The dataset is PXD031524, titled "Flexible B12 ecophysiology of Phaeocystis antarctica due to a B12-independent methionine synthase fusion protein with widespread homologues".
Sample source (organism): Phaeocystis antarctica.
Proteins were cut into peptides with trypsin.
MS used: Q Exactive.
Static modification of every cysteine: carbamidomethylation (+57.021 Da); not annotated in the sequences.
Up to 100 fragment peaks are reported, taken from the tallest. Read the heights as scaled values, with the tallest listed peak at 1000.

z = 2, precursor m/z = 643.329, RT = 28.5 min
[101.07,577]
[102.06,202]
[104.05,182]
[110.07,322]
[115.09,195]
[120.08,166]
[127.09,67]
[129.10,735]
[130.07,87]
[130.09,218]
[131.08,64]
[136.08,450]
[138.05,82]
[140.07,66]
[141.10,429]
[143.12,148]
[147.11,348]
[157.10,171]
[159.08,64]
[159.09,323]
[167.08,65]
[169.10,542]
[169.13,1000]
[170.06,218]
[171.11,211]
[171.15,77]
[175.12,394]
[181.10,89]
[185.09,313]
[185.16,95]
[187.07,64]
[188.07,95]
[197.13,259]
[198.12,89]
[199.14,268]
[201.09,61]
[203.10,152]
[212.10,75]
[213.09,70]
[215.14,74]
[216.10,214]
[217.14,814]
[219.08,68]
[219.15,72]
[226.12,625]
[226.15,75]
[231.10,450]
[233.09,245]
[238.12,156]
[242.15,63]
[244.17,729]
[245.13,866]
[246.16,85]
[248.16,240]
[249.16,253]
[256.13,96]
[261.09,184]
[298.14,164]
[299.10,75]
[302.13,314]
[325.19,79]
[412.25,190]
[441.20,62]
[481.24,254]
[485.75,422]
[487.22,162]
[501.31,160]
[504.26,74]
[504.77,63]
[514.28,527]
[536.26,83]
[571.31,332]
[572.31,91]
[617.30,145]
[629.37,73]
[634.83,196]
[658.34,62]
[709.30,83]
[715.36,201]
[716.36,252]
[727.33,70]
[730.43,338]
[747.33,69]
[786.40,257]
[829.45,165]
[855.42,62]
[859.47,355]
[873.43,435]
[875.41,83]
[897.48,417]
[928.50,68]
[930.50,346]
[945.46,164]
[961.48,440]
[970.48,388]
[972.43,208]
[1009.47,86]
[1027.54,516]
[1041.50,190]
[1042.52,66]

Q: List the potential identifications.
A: LMAPSAGSPTEPK (confident)

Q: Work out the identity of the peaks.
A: 245.13 b2, 217.14 a2, 129.10 y1-H2O, 244.17 y2, 873.43 y9, 485.75 y10^2+, 970.48 y10, 147.11 y1, 571.31 y5, 786.40 y8, 130.09 y1-NH3, 102.06 imm(E), 715.36 y7, 104.05 imm(M), 238.12 int APS-H2O, 256.13 int APS, 226.15 y2-H2O, 658.34 y6, 855.42 y9-H2O
Probably mixed in: MEPAETQAAIAR (2+, m/z 644.32): 175.12 y1, 246.16 y2, 261.09 b2, 501.31 y5, 629.37 y6, 859.47 y8, 930.50 y9, 1027.54 y10